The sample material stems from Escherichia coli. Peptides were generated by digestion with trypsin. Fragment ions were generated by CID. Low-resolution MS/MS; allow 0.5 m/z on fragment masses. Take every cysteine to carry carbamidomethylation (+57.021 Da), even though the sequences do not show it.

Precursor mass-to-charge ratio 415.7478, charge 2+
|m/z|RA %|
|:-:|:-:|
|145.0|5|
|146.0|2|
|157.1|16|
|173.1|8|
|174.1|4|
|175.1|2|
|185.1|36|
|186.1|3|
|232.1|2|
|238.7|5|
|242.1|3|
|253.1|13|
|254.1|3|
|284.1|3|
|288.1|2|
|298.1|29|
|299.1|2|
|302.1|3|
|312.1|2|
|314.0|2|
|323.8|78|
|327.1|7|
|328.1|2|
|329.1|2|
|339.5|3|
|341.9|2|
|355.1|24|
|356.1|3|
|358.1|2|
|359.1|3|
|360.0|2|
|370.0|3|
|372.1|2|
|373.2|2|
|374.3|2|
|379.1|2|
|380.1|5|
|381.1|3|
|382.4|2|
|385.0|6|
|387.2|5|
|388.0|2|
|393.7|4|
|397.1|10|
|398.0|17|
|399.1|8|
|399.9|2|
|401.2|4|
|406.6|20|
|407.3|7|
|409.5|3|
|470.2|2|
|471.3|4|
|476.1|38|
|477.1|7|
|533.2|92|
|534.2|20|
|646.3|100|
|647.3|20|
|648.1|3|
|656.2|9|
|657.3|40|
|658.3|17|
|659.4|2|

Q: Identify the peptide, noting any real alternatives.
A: ALIGPFGR (confidence 99%)

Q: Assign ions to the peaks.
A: [(157.1, "a2 or y1-H2O"), (185.1, "b2"), (232.1, "y2"), (298.1, "b3"), (323.8, "y6++"), (327.1, "a4"), (355.1, "b4"), (356.1, "b4 iso1"), (379.1, "y3"), (406.6, "prec-H2O++"), (476.1, "y4"), (477.1, "y4 iso1"), (533.2, "y5"), (534.2, "y5 iso1"), (646.3, "y6"), (647.3, "y6 iso1"), (656.2, "b7")]

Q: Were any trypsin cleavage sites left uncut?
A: Count: 0.

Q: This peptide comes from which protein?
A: PTS system trehalose-specific EIIBC component (treB, P36672), residues 276 to 283.